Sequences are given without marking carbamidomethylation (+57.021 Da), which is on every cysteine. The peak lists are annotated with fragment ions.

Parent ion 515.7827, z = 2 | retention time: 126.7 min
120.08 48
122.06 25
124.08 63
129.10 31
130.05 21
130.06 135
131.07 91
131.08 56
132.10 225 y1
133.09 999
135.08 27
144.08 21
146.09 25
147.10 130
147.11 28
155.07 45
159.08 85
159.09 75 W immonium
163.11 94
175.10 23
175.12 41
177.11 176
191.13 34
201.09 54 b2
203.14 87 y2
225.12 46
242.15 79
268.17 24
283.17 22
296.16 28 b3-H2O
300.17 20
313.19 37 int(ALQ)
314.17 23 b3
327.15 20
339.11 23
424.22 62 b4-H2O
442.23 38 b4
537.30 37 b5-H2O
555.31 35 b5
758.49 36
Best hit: EALQLWSAL
Probability correct: 0.99
Mods: none | Molecular formula: C48H75N11O14 | Intensity explained: 22% | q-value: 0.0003 | Taxon: Homo sapiens | Cleavage: one end was not made by the enzyme

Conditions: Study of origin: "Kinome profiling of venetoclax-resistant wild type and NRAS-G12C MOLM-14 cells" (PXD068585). Biological source: Homo sapiens. The study asks how acute myeloid leukemia cells become resistant to venetoclax and gilteritinib, with RAS pathway stimulation as the suspected cause. Kinome profiling by multiplexed kinase inhibitor bead enrichment compared MOLM-14 cells with wild type or G12C-mutant NRAS, either treatment-naive or venetoclax resistant. Sample details: strain: MOLM-14; material: cells; genotype: NRAS G12C; extract: multiplexed kinase inhibitor bead enrichment. Cleaved with trypsin. Spectra from Q Exactive HF, fragmentation method HCD.